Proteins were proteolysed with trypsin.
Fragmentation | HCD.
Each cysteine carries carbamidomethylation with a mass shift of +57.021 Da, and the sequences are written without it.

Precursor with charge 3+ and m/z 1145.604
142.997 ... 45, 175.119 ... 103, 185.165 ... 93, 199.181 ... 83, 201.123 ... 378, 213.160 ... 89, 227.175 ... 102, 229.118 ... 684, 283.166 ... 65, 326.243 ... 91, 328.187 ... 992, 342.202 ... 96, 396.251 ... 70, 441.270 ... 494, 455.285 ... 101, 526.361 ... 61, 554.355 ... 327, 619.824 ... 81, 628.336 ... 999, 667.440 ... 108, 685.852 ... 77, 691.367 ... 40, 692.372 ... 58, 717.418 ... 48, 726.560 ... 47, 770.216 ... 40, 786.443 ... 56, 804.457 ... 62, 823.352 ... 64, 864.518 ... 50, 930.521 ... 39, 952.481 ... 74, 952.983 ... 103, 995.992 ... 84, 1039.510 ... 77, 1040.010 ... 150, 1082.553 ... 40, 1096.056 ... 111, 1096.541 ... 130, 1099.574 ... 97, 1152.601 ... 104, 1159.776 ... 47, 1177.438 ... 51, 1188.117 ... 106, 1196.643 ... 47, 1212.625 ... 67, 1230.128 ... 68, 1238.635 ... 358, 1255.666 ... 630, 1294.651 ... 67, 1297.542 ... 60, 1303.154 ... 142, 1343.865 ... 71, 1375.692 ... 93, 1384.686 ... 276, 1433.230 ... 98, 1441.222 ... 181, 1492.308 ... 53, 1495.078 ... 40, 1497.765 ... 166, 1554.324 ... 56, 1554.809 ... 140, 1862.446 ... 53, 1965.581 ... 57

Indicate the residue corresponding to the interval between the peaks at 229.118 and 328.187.
The residue mass of valine (V) is 99.068, which matches the gap of 99.069.

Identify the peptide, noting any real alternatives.
DLVILLYETALLSSGFSLEDPQTHANRIYR
Certainty: 99%

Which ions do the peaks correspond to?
{"y1": 175.12, "y10": 1255.67, "y10^2": 628.34, "y11^2": 685.85, "y16^2": 952.48, "y17^2": 995.99, "y18^2": 1039.51, "y19^2": 1096.06, "y20^2": 1152.60, "y21^2": 1188.12, "y22^2": 1238.64, "y23^2": 1303.15, "y24^2": 1384.69, "y25^2": 1441.22, "y26^2": 1497.77, "y27^2": 1554.32, "b2": 229.12, "b3": 328.19, "b4": 441.27, "b5": 554.36, "b6": 667.44, "y10-17^2": 619.82, "y22-17^2": 1230.13, "y23-17^2": 1294.65, "y24-18^2": 1375.69, "a2": 201.12, "a5": 526.36, "internal LV-28": 185.17, "internal IL-28": 199.18, "internal LV": 213.16, "internal IL": 227.18, "internal LVI": 326.24, "y16^2+i": 952.98, "y18^2+i": 1040.01}

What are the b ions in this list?
b2, b3, b4, b5 and b6.

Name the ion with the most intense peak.
For m/z 628.336, the assignment is y10^2: the last 10 residues (PQTHANRIYR), charge 2+.

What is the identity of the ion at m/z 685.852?
The signal at m/z 685.852 is annotated y11^2: the last 11 residues (DPQTHANRIYR), charge 2+.